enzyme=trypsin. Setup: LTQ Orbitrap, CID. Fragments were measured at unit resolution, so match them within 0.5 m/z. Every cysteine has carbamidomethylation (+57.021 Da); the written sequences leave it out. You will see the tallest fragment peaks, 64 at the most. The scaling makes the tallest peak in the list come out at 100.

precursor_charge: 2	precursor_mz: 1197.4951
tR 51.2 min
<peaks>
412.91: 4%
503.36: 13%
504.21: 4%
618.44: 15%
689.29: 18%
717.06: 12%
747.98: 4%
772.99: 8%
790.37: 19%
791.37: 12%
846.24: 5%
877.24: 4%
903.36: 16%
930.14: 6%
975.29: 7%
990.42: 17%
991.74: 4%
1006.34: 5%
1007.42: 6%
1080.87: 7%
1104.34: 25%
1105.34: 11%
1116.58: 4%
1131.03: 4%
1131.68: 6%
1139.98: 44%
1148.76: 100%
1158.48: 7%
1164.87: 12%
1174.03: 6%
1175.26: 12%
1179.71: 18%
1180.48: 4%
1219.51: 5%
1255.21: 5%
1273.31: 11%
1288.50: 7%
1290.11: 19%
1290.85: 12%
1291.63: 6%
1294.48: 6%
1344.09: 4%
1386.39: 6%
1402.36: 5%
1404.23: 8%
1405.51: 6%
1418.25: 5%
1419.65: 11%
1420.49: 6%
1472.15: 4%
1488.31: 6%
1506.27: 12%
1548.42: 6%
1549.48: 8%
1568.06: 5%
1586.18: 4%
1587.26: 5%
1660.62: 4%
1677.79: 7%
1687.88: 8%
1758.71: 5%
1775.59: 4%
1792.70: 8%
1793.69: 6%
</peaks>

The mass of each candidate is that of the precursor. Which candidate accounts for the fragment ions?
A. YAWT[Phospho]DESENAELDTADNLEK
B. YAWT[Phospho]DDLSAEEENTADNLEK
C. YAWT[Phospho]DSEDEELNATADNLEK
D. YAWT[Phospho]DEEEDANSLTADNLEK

(D)

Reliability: fairly high, 90%
Close rivals: Y[Phospho]AWTDEEEDANSLTADNLEK (very low, 10%)
Fragment matches for the first candidate:
| m/z | ion |
|---|---|
| 503.36 | y4 |
| 504.21 | b4-H3PO4 |
| 618.44 | y5 |
| 689.29 | y6 |
| 717.06 | b5 |
| 790.37 | y7 |
| 791.37 | y7 isotope |
| 846.24 | b6 |
| 877.24 | b7-H3PO4 |
| 903.36 | y8 |
| 975.29 | b7 |
| 990.42 | y9 |
| 1006.34 | b8-H3PO4 |
| 1104.34 | b8 |
| 1105.34 | b8 isotope |
| 1148.76 | precursor-H3PO4 2+ |
| 1158.48 | y11-NH3 |
| 1175.26 | y11 |
| 1219.51 | b9 |
| 1290.85 | y12 |
| 1386.39 | b11-H2O |
| 1404.23 | b11 |
| 1419.65 | y13 |
| 1420.49 | y13 isotope |
| 1660.62 | y15-NH3 |
| 1677.79 | y15 |
| 1758.71 | b15-H2O |
| 1775.59 | y16-NH3 |
| 1792.70 | y16 |